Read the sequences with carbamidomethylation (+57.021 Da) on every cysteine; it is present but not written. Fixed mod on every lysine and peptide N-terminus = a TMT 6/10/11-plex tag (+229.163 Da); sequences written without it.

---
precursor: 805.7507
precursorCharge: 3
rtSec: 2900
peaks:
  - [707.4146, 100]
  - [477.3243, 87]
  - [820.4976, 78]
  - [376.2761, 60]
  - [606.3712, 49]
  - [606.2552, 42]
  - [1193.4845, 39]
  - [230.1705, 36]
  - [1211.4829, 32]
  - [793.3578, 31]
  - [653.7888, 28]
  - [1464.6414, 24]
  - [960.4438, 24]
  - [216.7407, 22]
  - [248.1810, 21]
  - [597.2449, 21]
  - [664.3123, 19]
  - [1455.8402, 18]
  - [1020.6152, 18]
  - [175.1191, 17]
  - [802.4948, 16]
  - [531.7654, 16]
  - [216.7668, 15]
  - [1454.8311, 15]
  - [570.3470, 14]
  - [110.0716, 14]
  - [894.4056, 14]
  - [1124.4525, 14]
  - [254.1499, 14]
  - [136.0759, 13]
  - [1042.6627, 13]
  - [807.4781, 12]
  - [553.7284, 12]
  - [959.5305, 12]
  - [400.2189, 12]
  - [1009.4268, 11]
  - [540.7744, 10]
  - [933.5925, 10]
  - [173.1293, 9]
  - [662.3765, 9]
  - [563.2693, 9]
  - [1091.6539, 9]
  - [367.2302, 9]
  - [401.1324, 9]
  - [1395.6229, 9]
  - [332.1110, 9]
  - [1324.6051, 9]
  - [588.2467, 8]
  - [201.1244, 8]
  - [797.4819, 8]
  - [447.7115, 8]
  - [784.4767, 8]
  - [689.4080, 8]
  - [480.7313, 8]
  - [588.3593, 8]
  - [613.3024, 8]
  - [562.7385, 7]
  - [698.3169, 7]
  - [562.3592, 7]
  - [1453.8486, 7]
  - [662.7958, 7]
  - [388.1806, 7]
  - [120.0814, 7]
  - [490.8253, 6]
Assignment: DM(+15.99)ATETDDSLASILTETK
Match probability: 99%
Theoretical neutral mass: 2414.2140 Da
Precursor mass error: +6.7 ppm
Explained intensity: 58%
Backbone bonds with an ion: 15 of 17
Protein match: Tudor and KH domain-containing protein (Tdrkh, A6K2Q7)
Location: 511-528
Taxon: Rattus norvegicus
Measured neutral mass: 2414.230 Da
Labelled peaks:
376.2761 y1
477.3243 y2
606.3712 y3
707.4146 y4
820.4976 y5
933.5925 y6
1020.6152 y7
1091.6539 y8
563.2693 b3
664.3123 b4
793.3578 b5
894.4056 b6
1009.4268 b7
1124.4525 b8
1211.4829 b9
1395.6229 b11
588.3593 y3-H2O
689.4080 y4-H2O
802.4948 y5-H2O
1193.4845 b9-H2O
1464.6414 b12-H2O
173.1293 internal-SL-CO
201.1244 internal-SL
332.1110 internal-TDD
230.1705 cleaved tag

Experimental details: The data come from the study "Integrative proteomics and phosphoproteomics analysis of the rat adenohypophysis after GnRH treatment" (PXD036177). Sample: Rattus norvegicus. Sample conditions: material: adenohypophysis; multiplexed conditions: negative control and GnRH (gonadorelin) treated. Cleaved with trypsin. The mass spectrometer used was Q Exactive HF, with HCD as the fragmentation method.